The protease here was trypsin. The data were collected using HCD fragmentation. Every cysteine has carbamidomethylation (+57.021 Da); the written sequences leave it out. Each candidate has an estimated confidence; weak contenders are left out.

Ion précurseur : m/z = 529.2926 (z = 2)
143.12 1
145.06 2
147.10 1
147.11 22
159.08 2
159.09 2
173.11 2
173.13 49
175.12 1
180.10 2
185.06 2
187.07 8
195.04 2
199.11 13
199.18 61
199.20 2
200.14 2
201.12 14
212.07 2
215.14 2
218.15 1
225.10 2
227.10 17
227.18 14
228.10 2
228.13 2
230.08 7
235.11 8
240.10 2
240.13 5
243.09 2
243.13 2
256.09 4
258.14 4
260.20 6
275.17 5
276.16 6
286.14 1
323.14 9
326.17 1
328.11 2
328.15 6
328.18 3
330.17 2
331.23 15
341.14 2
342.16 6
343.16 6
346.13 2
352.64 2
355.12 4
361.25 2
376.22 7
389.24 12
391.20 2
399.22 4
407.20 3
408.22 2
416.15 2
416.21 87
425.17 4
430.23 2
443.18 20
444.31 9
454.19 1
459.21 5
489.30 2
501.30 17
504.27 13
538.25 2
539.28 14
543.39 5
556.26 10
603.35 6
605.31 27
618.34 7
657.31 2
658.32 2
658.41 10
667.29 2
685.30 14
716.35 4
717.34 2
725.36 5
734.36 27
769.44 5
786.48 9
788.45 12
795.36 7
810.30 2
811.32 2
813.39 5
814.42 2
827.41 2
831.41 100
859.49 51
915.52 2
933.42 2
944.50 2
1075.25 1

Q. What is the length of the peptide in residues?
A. The peptide is 9 residues long.

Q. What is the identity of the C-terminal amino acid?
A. It is lysine (K).

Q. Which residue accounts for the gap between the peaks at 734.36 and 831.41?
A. Measured gap 97.05 versus residue mass 97.05: a match to proline (P).

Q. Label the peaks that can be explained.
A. 831.41 is y(7) | 416.21 is y(7)(2+) | 199.18 is a(2) | 605.31 is y(5) | 734.36 is y(6) | 147.11 is y(1) | 443.18 is int. PETD | 227.10 is int. PE | 685.30 is int. PETDLE | 227.18 is b(2) | 199.11 is int. PE-CO | 504.27 is y(4) | 389.24 is y(3) | 556.26 is int. PETDL | 328.15 is int. PET | 276.16 is y(2) | 813.39 is y(7)-H2O | 459.21 is int. ETDL | 258.14 is y(2)-H2O | 716.35 is y(6)-H2O | 407.20 is y(7)-H2O(2+) | 328.11 is int. ETD-H2O | 944.50 is y(8) | 330.17 is int. TDL | 717.34 is y(6)-NH3 | 346.13 is int. ETD | 215.14 is int. LE-CO | 243.13 is int. LE

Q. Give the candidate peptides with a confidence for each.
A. ILPETDLEK
Certainty: 99%
Next best: none
Looks chimeric with: GSEQDVIALK (2+), giving 145.06 is b(2) | 260.20 is y(2) | 331.23 is y(3) | 444.31 is y(4) | 543.39 is y(5) | 658.41 is y(6) | 786.48 is y(7) | 915.52 is y(8)